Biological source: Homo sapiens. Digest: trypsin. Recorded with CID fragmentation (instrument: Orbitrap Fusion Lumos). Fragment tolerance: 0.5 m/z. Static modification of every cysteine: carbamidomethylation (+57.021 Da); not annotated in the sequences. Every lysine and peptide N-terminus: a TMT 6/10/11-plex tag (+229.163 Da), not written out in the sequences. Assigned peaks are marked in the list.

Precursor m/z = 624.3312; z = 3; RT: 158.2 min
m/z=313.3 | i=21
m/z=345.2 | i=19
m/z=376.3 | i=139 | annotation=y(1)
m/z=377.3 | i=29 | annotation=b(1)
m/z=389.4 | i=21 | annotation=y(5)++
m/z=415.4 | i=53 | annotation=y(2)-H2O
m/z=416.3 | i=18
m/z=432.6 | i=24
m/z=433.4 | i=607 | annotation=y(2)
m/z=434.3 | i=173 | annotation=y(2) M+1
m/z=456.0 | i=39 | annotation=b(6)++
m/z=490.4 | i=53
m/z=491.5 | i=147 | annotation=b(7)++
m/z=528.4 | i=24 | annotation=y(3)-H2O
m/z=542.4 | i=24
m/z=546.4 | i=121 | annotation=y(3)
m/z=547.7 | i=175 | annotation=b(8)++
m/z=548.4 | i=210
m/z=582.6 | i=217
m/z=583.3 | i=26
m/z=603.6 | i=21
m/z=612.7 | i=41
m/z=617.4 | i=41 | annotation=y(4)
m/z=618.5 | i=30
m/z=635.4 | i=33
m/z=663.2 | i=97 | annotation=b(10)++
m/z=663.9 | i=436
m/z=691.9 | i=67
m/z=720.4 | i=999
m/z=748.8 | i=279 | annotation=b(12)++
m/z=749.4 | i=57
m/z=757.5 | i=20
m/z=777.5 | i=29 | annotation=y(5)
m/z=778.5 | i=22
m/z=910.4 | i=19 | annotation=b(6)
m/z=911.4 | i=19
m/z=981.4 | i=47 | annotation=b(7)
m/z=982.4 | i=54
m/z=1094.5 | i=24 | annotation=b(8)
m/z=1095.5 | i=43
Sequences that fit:
- FCMNGAALCALGK 99%
Molecular formula: C75[13C]8H137N19[15N]2O21S3 | Monoisotopic mass: 1869.9669 Da | Precursor mass error: +2.6 ppm | Explained intensity: 46% | Bond coverage: 8 of 12 | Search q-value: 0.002 | Protein: Protein C-ets-1 (ETS1, P14921) | Stretches of unproven order: C2-A6